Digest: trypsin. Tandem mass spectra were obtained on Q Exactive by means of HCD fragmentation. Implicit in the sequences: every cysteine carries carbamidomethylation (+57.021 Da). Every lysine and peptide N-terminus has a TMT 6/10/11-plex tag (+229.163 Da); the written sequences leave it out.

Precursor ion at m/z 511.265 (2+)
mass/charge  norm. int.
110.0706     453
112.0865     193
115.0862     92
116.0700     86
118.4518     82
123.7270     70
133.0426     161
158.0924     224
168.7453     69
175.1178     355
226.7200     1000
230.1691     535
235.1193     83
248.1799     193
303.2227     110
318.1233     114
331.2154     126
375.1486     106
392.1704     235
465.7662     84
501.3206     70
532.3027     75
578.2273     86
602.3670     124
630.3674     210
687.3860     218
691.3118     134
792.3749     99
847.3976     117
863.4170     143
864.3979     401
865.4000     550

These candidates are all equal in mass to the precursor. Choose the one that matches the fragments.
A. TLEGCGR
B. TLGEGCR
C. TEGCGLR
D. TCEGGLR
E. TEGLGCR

Answer: B (TLGEGCR).

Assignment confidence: secure, 99%
Fragment ions:
175.1178 → y1 +R
392.1704 → y3 +GC
578.2273 → y5 +GE
691.3118 → y6 +L
331.2154 → b1 +T
501.3206 → b3 +LG
630.3674 → b4 +E
687.3860 → b5 +G
847.3976 → b6 +C
158.0924 → y1-NH3
318.1233 → y2-NH3
375.1486 → y3-NH3
303.2227 → a1
602.3670 → a4
112.0865 → immonium R-NH3
133.0426 → immonium C(cam)
230.1691 → whole tag